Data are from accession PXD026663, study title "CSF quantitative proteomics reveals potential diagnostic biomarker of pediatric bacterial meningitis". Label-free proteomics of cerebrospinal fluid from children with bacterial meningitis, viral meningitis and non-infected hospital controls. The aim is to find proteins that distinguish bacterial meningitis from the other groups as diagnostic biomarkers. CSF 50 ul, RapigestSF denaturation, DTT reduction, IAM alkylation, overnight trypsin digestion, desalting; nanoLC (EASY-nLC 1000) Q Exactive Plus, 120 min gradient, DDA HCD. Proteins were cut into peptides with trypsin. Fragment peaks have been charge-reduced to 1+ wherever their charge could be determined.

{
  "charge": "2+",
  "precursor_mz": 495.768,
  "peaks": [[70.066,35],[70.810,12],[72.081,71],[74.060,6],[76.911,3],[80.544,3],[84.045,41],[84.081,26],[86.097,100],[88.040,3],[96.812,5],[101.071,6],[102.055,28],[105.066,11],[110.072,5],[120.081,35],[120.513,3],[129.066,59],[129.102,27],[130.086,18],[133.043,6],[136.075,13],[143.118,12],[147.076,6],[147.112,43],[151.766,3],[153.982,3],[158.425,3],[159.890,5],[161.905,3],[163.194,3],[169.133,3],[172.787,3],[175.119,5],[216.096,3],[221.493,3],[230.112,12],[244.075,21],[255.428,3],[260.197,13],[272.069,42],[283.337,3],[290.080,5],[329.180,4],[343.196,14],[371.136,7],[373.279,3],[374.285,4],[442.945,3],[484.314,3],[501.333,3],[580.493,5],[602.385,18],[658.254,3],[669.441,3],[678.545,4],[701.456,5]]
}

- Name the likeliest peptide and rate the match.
  EC(+57.02)VTQLLK, probability 99%

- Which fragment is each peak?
  72.08 immonium V
74.06 immonium T
84.05 immonium E-H2O
84.08 immonium K-NH3
86.10 immonium L/I
101.07 immonium Q
102.06 a1
129.10 y1-H2O
130.09 y1-NH3
133.04 immonium C(cam)
147.11 y1
230.11 TQ internal
260.20 y2
272.07 b2-H2O
290.08 b2
329.18 VTQ internal
343.20 TQL internal
371.14 b3-H2O
373.28 y3
484.31 y4-NH3
501.33 y4
602.39 y5
701.46 y6

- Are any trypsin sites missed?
  Count: 0.

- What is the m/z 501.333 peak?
  m/z 501.333, ion y4, the last 4 residues (QLLK), charge 1+.